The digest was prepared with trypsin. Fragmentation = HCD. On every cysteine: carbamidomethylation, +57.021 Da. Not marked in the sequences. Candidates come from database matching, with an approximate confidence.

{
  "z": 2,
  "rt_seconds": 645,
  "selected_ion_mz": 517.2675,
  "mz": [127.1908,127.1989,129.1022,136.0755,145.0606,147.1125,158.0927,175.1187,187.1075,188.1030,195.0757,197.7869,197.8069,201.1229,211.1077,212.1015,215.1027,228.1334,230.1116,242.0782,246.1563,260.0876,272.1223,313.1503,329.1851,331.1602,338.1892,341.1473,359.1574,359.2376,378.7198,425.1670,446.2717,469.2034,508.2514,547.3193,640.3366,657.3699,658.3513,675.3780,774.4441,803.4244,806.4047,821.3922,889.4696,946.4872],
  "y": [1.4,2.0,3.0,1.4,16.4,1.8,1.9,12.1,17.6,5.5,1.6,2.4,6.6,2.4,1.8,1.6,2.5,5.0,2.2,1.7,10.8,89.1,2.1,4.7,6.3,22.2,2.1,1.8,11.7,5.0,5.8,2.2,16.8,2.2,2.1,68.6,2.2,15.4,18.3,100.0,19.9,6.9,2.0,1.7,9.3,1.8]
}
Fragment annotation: 145.06 [b2]; 158.09 [y1-17]; 175.12 [y1]; 187.11 [int DV-28]; 201.12 [int SL]; 212.10 [int QT-18]; 215.10 [int DV]; 228.13 [int VQ]; 230.11 [int QT]; 242.08 [b3-18]; 246.16 [y2]; 260.09 [b3]; 272.12 [int GDV]; 329.19 [y6-18^2]; 331.16 [a4]; 338.19 [y6^2]; 341.15 [b4-18]; 359.16 [b4]; 359.24 [y3]; 378.72 [y7-18^2]; 446.27 [y4]; 469.20 [b5-18]; 547.32 [y5]; 657.37 [y6-18]; 658.35 [y6-17]; 675.38 [y6]; 774.44 [y7]; 889.47 [y8]; 946.49 [y9]
Putative peptide: SGDVQTSLAR
Match probability: 99%
Observed mass: 1032.520 Da
Order not shown by the fragments: none